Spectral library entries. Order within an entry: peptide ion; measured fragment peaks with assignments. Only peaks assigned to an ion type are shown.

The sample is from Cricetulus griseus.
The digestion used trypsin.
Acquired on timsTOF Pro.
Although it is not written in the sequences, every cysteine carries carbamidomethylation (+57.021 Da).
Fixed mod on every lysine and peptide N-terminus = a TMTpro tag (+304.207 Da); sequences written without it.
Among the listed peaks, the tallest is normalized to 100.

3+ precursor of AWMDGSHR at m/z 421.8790
110.072	100	immonium H
159.092	92	immonium W
175.120	10	y1
295.151	3	y2-17
305.216	8	cleaved tag
348.258	11	a1
376.252	22	b1
439.205	4	y4-17
456.230	14	y4
534.334	4	a2
562.333	3	b2
571.256	6	y5
Probability correct: 99%